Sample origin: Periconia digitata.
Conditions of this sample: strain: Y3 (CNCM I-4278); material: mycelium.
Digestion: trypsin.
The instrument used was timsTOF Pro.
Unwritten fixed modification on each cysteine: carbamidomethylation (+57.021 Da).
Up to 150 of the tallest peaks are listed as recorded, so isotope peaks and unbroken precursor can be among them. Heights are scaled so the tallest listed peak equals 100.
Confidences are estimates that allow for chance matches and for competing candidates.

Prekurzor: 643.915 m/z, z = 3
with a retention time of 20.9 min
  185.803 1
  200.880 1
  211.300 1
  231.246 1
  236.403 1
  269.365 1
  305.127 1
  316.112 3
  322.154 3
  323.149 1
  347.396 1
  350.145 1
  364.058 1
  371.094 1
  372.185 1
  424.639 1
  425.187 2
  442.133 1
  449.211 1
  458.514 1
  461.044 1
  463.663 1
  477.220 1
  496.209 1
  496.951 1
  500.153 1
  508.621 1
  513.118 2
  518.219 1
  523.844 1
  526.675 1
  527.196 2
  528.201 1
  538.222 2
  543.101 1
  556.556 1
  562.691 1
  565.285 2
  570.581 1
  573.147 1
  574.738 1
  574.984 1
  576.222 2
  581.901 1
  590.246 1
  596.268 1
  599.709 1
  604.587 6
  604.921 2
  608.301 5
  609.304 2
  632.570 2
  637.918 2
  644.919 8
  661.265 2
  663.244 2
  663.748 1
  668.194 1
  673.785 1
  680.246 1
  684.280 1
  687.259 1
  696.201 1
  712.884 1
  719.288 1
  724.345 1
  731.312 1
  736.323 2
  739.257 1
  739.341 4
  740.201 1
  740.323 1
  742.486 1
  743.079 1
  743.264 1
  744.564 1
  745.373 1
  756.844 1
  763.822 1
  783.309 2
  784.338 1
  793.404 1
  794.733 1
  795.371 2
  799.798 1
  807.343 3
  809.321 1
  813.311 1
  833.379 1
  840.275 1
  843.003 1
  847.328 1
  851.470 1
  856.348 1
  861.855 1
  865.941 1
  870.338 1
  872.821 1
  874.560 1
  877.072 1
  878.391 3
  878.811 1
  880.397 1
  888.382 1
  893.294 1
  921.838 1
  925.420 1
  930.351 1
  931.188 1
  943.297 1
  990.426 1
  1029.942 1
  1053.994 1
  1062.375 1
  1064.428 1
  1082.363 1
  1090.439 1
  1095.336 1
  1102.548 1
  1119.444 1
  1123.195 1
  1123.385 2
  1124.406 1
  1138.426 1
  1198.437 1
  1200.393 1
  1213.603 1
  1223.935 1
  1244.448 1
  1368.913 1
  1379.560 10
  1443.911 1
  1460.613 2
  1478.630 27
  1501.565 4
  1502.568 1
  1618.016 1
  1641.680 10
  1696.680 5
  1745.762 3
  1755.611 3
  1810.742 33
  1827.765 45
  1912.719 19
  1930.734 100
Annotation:
477.220 y4
736.323 y6 +QM
807.343 y7 +A
878.391 y8 +A
596.268 y11++ +NAQ
1501.565 y13 +E[Cation:Fe]Q
316.112 b3 +ADE
1123.385 b10
1755.611 b16
719.288 y6-NH3
637.918 prec-H2O+++
1502.568 y13 isotope
Top candidate: ADELEQNAQAAQMGNMR + an iron(III) ion in place of three protons (+52.911 Da) (site open) [uncertain]
Neutral mass: 1928.723 Da